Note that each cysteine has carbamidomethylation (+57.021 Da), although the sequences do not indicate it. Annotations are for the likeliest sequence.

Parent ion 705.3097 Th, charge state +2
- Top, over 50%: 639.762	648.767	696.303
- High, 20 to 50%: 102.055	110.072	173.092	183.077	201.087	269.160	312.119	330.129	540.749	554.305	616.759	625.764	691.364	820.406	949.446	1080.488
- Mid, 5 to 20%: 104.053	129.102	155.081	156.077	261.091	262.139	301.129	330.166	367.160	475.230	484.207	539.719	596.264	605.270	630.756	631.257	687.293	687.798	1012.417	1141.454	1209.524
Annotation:
102.055 a1
104.053 imm M
110.072 imm H
173.092 a2
183.077 b2-18
201.087 b2
261.091 int EM
269.160 y2
312.119 b3-18
330.129 b3
475.230 y7^2
540.749 y8^2
554.305 y4
596.264 y9-18^2
605.270 y9^2
630.756 b10-18^2
631.257 b10-17^2
639.762 b10^2
691.364 y5
696.303 parent-18^2
820.406 y6
949.446 y7
1012.417 b8
1080.488 y8
1141.454 b9
1209.524 y9
Interpretation: EAEMEEHREHI
Conf.: near certain
Elemental formula: C57H88N18O22S
Intensity explained: 75%
Measured neutral mass: 1408.605 Da
Order taken from the database: E1-A2

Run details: This one is from Homo sapiens. Conditions of this sample: material: peripheral blood mononuclear cell nuclear extract; treatment: none (nuclear proteome); extract: nuclear extract, FASP digest; method: label-free, SAX fractionation; fraction: SAX pH 6. Precursors were fragmented using HCD.